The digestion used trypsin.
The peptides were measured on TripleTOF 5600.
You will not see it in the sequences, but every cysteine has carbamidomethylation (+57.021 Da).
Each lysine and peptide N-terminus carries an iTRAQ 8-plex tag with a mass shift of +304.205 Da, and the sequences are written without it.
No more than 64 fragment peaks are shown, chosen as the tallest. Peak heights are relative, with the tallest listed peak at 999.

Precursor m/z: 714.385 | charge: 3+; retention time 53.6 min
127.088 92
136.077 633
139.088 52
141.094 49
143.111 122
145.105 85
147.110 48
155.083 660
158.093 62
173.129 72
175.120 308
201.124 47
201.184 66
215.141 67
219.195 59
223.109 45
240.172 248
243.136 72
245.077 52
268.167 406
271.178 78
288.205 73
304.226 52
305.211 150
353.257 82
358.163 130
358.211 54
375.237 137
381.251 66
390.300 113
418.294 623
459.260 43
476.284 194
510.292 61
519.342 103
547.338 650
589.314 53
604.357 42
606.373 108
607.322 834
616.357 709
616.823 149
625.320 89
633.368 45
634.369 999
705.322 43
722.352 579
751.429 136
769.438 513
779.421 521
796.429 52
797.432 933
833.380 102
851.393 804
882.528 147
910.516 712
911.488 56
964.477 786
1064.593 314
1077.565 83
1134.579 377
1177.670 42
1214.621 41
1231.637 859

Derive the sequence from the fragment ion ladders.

The precursor is at m/z 714.385, its charge is 3+, and its neutral mass is 2140.133 Da.

y series, C-terminal residue first, counted from water plus a proton (19.018):
y1 175.120: +156.102 = R
y2 288.205: +113.085 = L/I
y3 375.237: +87.032 = S
y4 476.284: +101.047 = T
y5 607.322: +131.038 = M
y6 722.352: +115.030 = D
y7 851.393: +129.041 = E
y8 964.477: +113.084 = L/I
y9 1077.565: +113.088 = L/I
y10 1134.579: +57.014 = G
y11 1231.637: +97.058 = P
Remaining mass between the last y ion and MH+: 909.50 = a gap, not read here

The b ions, taken from the N-terminus, build up from a proton (1.007):
b1 418.294: +417.287 = L/I with the terminal +304.21
b2 547.338: +129.044 = E
b3 634.369: +87.031 = S
b4 797.432: +163.063 = Y
b5 910.516: +113.084 = L/I
b7 1064.593: +154.077 = a gap that fits G + P (order open)
b8 1177.670: +113.077 = L/I

Result: LESYLPGILEDMTSIR, 2140.139 Da (calculated). Telling L from I takes more than these masses.

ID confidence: 99%
Assigned peaks: 127.09 [PG-CO internal], 136.08 [immonium Y], 155.08 [PG internal], 158.09 [y1-NH3], 173.13 [SI-CO internal], 175.12 [y1], 201.12 [SI internal], 215.14 [LE-CO internal], 243.14 [LE internal], 245.08 [ED internal], 268.17 [LPG internal], 271.18 [y2-NH3], 288.21 [y2], 305.21 [whole tag], 358.16 [LED internal], 358.21 [y3-NH3], 375.24 [y3], 381.25 [LPGI internal], 390.30 [a1], 418.29 [b1], 459.26 [y4-NH3], 476.28 [y4], 510.29 [PGILE internal], 519.34 [a2], 547.34 [b2], 589.31 [y5-H2O], 606.37 [a3], 607.32 [y5], 616.36 [b3-H2O], 625.32 [PGILED internal], 634.37 [b3], 705.32 [y6-NH3], 722.35 [y6], 769.44 [a4], 779.42 [b4-H2O], 797.43 [b4], 833.38 [y7-H2O], 851.39 [y7], 882.53 [a5], 910.52 [b5], 964.48 [y8], 1064.59 [b7], 1077.57 [y9], 1134.58 [y10], 1177.67 [b8], 1214.62 [y11-NH3], 1231.64 [y11]